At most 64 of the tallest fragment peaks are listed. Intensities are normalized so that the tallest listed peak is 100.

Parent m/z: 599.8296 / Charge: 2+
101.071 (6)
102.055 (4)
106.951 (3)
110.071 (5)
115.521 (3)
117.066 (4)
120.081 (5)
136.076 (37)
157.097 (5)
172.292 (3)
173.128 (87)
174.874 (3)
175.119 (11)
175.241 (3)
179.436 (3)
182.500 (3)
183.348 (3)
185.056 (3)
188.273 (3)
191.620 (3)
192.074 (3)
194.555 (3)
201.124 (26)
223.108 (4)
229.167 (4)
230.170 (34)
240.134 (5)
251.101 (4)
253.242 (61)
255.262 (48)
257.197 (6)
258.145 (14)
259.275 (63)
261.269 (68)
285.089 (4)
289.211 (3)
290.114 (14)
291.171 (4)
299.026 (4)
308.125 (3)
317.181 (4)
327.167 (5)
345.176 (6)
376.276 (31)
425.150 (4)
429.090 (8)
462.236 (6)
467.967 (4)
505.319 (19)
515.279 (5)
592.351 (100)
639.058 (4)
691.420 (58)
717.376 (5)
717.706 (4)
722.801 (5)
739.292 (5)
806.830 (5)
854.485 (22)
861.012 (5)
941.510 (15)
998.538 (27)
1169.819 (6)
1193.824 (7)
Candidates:
1. TVGSYVSEK(+229.16) - confident
PTMs: a TMT 6/10/11-plex tag on K9
Molecular formula: C50[13C]4H88N11[15N]O18
Theoretical neutral mass: 1197.6444 Da
Intensity explained: 56%
Bonds covered: 7 of 8
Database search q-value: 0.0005
Source protein: DUF4476 domain-containing protein (MGAL_10B066560, A0A8B6H7A5)
Location: 131-139
Stretches of unproven order: T1-V2
Peak identities:
y1+: 376.276
y2+: 505.319
y3+: 592.351
y4+: 691.420
y5+: 854.485
y6+: 941.510
y7+: 998.538
b2+: 201.124
b3+: 258.145
b4+: 345.176
b3-H2O+: 240.134
b4-H2O+: 327.167
a2+: 173.128
a4+: 317.181
int VG: 157.097
int SY-CO: 223.108
int SY: 251.101
int GSY-H2O: 290.114
int GSY: 308.125
immonium E: 102.055
immonium Y: 136.076
intact tag: 230.170

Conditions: Organism: Mytilus galloprovincialis. Sample conditions: run type: fraction series; material: gills; mixed conditions: control, solvent control (acetone) and TDCPP 10 µg/L at 7 and 28 days; extract: high pH reversed-phase peptide fraction; fraction: fraction 1. The digesting enzyme was trypsin. Measured on LTQ Orbitrap Elite.